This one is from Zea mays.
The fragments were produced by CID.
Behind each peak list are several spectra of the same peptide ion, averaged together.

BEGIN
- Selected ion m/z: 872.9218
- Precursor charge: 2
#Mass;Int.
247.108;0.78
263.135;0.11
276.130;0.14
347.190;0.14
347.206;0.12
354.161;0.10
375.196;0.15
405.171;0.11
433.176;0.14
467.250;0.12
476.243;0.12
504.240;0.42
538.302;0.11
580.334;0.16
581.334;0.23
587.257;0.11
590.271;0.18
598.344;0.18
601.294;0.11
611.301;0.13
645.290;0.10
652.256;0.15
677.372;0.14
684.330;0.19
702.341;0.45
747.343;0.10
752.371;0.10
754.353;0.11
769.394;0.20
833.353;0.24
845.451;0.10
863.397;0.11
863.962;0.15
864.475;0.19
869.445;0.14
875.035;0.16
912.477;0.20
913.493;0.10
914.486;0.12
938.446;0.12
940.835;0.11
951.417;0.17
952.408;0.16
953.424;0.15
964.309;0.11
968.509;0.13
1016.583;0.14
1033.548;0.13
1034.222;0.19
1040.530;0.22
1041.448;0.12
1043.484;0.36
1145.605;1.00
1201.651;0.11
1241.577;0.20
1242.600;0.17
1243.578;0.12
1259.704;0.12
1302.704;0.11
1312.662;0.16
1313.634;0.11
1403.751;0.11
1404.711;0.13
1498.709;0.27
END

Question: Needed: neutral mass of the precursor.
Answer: M = (m/z − 1.00728) × 2 = 1743.829 Da.

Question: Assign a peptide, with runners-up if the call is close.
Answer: AGFVEPTPIQSQGWPM, 0.99

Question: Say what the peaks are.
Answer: 247.108 (y_2), 702.341 (b_7), 504.240 (b_5), 1043.484 (y_9), 1498.709 (b_14), 833.353 (y_7), 1040.530 (b_10), 912.477 (b_9), 1241.577 (y_11), 684.330 (b_7-H2O), 1242.600 (y_11 isotope), 1312.662 (b_13), 375.196 (b_4), 433.176 (y_3), 276.130 (b_3), 611.301 (PIQSQG internal), 476.243 (a_5), 347.206 (a_4), 914.486 (b_9 2nd isotope), 601.294 (b_6), 913.493 (b_9 isotope)